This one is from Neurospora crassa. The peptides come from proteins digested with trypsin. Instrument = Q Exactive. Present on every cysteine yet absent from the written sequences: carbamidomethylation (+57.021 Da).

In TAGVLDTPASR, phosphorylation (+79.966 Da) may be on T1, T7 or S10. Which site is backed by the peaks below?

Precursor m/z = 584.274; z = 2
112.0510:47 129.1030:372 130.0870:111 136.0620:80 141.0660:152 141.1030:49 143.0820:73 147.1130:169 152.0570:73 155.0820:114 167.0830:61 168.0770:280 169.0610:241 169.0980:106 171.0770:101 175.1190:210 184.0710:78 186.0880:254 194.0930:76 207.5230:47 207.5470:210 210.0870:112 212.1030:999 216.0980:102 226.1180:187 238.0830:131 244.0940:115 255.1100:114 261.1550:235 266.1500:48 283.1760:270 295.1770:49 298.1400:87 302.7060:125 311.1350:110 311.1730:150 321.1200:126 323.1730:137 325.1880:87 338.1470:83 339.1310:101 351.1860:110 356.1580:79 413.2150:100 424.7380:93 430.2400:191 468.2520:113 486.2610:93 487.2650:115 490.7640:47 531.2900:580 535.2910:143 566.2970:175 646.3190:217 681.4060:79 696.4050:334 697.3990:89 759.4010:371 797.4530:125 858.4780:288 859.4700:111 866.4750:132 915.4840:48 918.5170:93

Fits T1, not T7: y(5) at 531.2900, y(7) at 759.4010 and y(8) at 858.4780. Agreement with y(5) at 531.2900, y(7) at 759.4010 and y(8) at 858.4780 is found for T1 but not for S10. The peptide is T[Phospho]AGVLDTPASR, with the modification on T1.

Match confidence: very strong
Ions assigned: y(1) = 175.1190, y(4) = 430.2400, y(5) = 531.2900, y(5)²⁺ = 266.1500, y(6) = 646.3190, y(7) = 759.4010, y(8) = 858.4780, y(9) = 915.4840, y(4)-NH3 = 413.2150, b(2)-H3PO4 = 155.0820, b(3)-H3PO4 = 212.1030, b(4)-H3PO4 = 311.1730, precursor-H3PO4²⁺ = 535.2910